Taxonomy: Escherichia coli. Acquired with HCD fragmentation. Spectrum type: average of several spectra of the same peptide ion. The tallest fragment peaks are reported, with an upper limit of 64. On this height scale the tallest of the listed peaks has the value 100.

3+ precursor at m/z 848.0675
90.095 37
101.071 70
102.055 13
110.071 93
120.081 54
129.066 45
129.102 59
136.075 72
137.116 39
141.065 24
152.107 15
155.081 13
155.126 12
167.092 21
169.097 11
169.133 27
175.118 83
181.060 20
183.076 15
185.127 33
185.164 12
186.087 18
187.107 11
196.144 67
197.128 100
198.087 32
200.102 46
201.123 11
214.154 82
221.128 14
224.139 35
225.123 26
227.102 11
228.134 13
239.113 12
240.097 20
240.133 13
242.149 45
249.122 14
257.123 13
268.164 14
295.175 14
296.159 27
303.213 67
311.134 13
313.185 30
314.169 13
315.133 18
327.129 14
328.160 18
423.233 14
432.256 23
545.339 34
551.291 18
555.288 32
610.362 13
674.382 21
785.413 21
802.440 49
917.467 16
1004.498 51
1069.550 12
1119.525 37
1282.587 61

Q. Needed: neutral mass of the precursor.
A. It comes to 2541.181 Da, via (m/z − 1.00728) × 3.

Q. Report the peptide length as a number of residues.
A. It contains 20 residues.

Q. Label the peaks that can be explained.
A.
175.118 → y(1) +R
303.213 → y(2) +K
432.256 → y(3) +E
545.339 → y(4) +I
674.382 → y(5) +E
802.440 → y(6) +Q
917.467 → y(7) +D
1004.498 → y(8) +S
1119.525 → y(9) +D
1282.587 → y(10) +Y
242.149 → b(2) +QL
313.185 → b(3) +A
785.413 → y(6)-NH3
224.139 → b(2)-H2O
225.123 → b(2)-NH3
295.175 → b(3)-H2O
296.159 → b(3)-NH3
423.233 → b(4)-H2O
551.291 → b(5)-H2O
101.071 → a(1)
214.154 → a(2)
185.127 → int(LA)
200.102 → int(AQ)
228.134 → int(LN)
257.123 → int(QQ)
311.134 → int(FY)
328.160 → int(AQQ)
102.055 → immonium E
120.081 → immonium F
136.075 → immonium Y

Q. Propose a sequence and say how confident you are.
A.
  QLAQQLNM[Carbamidomethyl]EFYDSDQEIEKR, fairly confident, 90%
  QLAQQLNME[Carbamidomethyl]FYDSDQEIEKR, doubtful, 10%